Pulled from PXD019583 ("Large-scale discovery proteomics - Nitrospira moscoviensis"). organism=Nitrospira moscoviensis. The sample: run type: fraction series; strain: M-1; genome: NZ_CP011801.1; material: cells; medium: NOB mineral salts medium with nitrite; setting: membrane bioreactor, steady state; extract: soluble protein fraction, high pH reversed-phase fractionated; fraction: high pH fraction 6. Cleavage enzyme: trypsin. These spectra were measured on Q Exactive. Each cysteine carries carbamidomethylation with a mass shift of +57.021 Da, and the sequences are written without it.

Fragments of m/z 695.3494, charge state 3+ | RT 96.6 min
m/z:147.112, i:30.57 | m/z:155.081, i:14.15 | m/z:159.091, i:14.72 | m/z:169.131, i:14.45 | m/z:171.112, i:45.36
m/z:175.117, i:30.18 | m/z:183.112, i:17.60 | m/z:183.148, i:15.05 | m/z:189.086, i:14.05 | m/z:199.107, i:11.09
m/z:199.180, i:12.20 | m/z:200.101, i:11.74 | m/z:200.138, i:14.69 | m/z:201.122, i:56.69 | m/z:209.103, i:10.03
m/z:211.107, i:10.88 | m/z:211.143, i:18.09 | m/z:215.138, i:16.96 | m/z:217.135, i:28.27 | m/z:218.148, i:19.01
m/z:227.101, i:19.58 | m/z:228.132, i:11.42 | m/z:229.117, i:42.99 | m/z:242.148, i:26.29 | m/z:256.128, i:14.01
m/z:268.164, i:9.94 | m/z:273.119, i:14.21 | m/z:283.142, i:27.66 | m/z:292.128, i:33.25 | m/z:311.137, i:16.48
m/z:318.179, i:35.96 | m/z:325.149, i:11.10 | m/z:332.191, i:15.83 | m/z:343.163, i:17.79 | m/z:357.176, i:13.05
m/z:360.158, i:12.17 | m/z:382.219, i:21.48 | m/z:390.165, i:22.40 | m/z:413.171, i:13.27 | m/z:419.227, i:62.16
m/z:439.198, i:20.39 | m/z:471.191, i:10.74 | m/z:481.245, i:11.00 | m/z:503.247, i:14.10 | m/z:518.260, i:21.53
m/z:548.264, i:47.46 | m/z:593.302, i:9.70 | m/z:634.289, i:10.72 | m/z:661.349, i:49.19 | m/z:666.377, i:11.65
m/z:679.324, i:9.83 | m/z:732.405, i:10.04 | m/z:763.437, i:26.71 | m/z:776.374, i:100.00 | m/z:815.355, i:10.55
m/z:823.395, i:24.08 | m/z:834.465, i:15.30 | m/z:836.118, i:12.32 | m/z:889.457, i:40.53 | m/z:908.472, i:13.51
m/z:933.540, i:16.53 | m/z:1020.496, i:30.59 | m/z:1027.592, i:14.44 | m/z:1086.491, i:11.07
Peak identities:
y1	147.11
b2	171.11
y2-H2O	200.14
y2-NH3	201.12
y2	218.15
int(QV)	228.13
int(DL)	229.12
int(LQ)	242.15
int(SNA)	273.12
int(FY-CO)	283.14
int(YQ)	292.13
int(FY)	311.14
b3	318.18
y3	332.19
int(DLQ)	357.18
int(MID)	360.16
y4	419.23
b4	481.25
y5	548.26
y6	661.35
y7	776.37
b7	823.40
y8	889.46
y9	1020.50
Candidate: AVFYQVDLQMIDLESNAK (0.99)
Mods: none; Calculated monoisotopic mass: 2083.0296 Da; Error: -1.5 ppm; Intensity explained: 56%; Bonds covered: 13 of 17; Source protein: Penicillin-binding protein activator LpoB (NITMOv2_3177, A0A0K2GF46); Organism: Nitrospira moscoviensis